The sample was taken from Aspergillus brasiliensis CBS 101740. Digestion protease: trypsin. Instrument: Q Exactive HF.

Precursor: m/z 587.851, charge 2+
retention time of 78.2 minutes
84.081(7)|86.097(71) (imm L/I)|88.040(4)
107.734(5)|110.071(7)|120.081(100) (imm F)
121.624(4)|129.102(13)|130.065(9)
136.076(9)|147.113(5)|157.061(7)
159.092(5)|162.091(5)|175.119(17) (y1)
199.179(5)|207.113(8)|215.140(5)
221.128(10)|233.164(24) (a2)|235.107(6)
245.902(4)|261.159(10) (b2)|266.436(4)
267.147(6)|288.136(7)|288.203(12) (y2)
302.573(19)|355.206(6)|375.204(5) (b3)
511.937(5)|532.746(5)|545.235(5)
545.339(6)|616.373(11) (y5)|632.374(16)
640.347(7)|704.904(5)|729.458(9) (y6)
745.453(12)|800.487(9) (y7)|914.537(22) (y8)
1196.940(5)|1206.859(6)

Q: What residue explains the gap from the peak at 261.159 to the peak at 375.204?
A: That is a gap of 114.045, so it matches asparagine (N) (residue mass 114.043).

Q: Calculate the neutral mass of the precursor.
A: Result 1173.687 Da; calc: (m/z − 1.00728) × 2.

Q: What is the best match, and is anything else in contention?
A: IFNALQSLLR
Confidence in the match: 99%

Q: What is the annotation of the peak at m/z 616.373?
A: That's y5 at m/z 616.373, in other words the last 5 residues (QSLLR), charge 1+.

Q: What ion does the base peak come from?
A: Ion imm F is the peak at m/z 120.081: the immonium ion of phenylalanine.